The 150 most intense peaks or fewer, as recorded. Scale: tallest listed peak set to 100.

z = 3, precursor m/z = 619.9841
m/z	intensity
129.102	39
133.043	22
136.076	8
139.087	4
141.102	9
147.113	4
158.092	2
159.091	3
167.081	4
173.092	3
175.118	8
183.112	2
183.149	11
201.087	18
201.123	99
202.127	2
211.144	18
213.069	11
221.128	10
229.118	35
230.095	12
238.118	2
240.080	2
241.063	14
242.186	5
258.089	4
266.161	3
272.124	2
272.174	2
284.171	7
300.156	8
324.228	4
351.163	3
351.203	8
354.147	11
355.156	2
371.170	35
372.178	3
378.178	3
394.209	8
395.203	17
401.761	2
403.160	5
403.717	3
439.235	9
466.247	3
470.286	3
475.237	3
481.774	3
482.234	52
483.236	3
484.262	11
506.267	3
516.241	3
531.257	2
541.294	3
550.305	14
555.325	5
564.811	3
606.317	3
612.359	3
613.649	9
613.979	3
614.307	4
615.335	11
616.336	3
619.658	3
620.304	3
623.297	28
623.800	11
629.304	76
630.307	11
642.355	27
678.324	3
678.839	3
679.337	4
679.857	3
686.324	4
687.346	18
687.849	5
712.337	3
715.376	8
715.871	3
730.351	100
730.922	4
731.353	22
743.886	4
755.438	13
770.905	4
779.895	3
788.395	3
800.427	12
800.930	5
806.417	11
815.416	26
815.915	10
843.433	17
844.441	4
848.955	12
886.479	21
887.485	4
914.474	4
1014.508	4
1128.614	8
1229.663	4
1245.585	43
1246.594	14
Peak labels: y1+ +K (147.11), y2+ +H (284.17), y5+ +ALS (555.33), y6+ +S (642.36), y7+ +L (755.44), y8+ +M (886.48), y9+ +K[GG] (1128.61), y9++ (564.81), y10+ +T (1229.66), y10++ (615.34), y11++ +E (679.86), y12++ +A (715.38), y13++ +E (779.90), y14++ +A (815.42), b2+ +DL (229.12), b3+ +A (300.16), y1-H2O+ (129.10), y2-H2O+ (266.16), y14-H2O++ (806.42), a2+ (201.12), internal-AEA (272.12), a2+ M+1 (202.13), y12++ M+1 (715.87), y14++ M+1 (815.92), y8+ M+1 (887.49)
Proposed peptides:
1. DLAEAETK[GG]MLSALSHK, 99%
Calculated mass: 1856.9302 Da | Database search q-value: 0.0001 | Observed mass: 1856.930 Da

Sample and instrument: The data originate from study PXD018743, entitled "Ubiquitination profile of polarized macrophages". Organism of origin: Mus musculus. Urea lysis, DTT reduction, iodoacetamide alkylation, trypsin digestion, C18 desalting, K-ε-GG antibody enrichment (PTMScan); nanoLC on 30 cm C18 column, Q Exactive Plus data-dependent top 10, positive mode. Recorded for this sample: material: macrophages; treatment: lipopolysaccharide; extract: K-ε-GG ubiquitin remnant peptide enrichment. Protease for the digest: trypsin. Ion dissociation was performed by HCD.